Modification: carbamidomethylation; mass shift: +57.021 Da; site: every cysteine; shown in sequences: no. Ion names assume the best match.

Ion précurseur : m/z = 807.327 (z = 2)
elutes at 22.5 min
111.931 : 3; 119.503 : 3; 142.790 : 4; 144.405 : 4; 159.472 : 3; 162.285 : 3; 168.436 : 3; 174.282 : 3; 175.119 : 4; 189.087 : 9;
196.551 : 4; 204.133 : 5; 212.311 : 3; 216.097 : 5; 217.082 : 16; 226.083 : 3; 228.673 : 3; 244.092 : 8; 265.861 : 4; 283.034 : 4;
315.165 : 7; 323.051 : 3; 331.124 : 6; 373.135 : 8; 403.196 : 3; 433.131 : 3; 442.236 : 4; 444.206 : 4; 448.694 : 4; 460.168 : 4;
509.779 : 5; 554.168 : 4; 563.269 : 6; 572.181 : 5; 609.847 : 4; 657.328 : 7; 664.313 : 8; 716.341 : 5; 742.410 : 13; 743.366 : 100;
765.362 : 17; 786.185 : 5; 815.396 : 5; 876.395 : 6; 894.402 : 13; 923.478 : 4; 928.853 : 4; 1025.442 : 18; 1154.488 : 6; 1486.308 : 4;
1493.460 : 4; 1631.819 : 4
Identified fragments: 189.087 -> a2, 204.133 -> y2, 217.082 -> b2, 315.165 -> y3-H2O, 331.124 -> b3, 373.135 -> int. ENE, 444.206 -> y4-H2O, 460.168 -> b4, 563.269 -> y5, 572.181 -> b5-NH3, 664.313 -> y6, 765.362 -> y7, 876.395 -> y8-H2O, 894.402 -> y8, 1025.442 -> y9, 1154.488 -> y10
Peptide call: SENEEMETTTEEGK 99%
Monoisotopic mass: 1612.6410 Da
Matched intensity: 35%
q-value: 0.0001

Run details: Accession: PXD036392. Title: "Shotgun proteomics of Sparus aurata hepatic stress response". The sample originates from Sparus aurata. Label-free shotgun proteomics of gilthead seabream liver to characterise the hepatic stress response. Three separate trials (overcrowding, repeated net handling with air exposure, and hypoxia) each compared a control group with a challenged group in triplicate tanks, with two fish sampled per tank. Conditions of this sample: material: liver; trial: hypoxia; time: 48 h. Peptides were generated by digestion with trypsin. Source instrument: Q Exactive.